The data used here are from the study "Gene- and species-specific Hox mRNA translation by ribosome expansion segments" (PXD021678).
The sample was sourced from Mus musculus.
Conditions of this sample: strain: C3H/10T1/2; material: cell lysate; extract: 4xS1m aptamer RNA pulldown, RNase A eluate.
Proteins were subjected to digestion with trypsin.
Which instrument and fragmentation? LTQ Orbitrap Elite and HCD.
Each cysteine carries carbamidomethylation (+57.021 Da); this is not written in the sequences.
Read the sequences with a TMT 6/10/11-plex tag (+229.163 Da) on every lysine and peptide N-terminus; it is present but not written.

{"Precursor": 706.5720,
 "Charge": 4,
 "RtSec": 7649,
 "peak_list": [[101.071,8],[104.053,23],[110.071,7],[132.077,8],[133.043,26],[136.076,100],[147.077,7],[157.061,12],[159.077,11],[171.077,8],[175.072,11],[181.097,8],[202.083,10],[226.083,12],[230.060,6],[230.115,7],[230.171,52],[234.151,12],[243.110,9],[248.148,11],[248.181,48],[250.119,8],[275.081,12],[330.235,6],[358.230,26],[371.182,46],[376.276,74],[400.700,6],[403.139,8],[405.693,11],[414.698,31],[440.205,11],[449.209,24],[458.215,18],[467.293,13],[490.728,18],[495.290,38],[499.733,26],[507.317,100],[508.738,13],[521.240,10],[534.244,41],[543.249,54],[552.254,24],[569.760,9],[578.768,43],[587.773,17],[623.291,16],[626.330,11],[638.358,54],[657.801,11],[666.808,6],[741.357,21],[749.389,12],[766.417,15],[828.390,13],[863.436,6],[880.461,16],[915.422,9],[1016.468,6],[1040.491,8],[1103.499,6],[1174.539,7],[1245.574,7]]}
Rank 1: QHMDSSTSAASSSNYCNQMMK
Estimated confidence: high, 99%
Formula: C107[13C]8H185N31[15N]2O41S4
Mass error: +3.2 ppm
Share of listed intensity explained: 84%
From protein: Ribonuclease pancreatic (RNASE1, P61823)
Position in protein: 37-57
Organism: Bos taurus
Stretches of unproven order: S12-Y15
Fragment annotation: y1 (376.276); y2 (507.317); y3 (638.358); y4 (766.417); y5 (880.461); y6 (1040.491); b1 (358.230); b2 (495.290); b2^2+ (248.148); b3 (626.330); b4 (741.357); b4^2+ (371.182); b5 (828.390); b5^2+ (414.698); b6 (915.422); b6^2+ (458.215); b7 (1016.468); b7^2+ (508.738); b8 (1103.499); b8^2+ (552.254); b9 (1174.539); b9^2+ (587.773); b10 (1245.574); b10^2+ (623.291); b11^2+ (666.808); y4-NH3 (749.389); y5-NH3 (863.436); b5-H2O^2+ (405.693); b6-H2O^2+ (449.209); b7-H2O^2+ (499.733); b8-H2O^2+ (543.249); b9-H2O^2+ (578.768); b11-H2O^2+ (657.801); a1 (330.235); a2 (467.293); int SS-CO (147.077); int SS-H2O (157.061); int SA (159.077); int SS (175.072); int SN (202.083); int SAA (230.115); int NQ (243.110); int CN (275.081); int CNQ (403.139); imm Q (101.071); imm M (104.053); imm H (110.071); imm C(cam) (133.043); imm Y (136.076); cleaved tag (230.171)